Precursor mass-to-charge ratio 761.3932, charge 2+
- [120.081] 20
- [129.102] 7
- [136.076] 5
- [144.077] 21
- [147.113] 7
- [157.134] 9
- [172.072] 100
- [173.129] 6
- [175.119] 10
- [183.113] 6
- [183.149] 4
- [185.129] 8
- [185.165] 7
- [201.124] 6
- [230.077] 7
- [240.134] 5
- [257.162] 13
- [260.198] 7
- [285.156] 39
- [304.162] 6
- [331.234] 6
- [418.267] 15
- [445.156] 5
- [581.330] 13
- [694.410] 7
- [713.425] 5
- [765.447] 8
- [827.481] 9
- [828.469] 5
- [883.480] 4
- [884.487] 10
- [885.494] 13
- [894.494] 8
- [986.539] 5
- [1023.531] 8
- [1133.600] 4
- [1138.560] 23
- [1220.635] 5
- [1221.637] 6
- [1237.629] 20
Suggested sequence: [+57.0215]-GGIVDEEALYSALK
Match confidence: more likely than not
Peak labels: 172.072 b2, 285.156 b3, 1138.560 y10, 144.077 a2, 1237.629 y11, 418.267 y4, 581.330 y5, 257.162 a3, 157.134 AL-CO internal, 185.129 AL internal, 1023.531 y9, 894.494 y8, 765.447 y7, 129.102 y1-H2O, 260.198 y2, 147.113 y1, 694.410 y6, 331.234 y3, 445.156 DEEA internal, 136.076 imm(Y)

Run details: Sample: Streptomyces peucetius subsp. caesius. The protease here was trypsin. Setup: Q Exactive HF, HCD.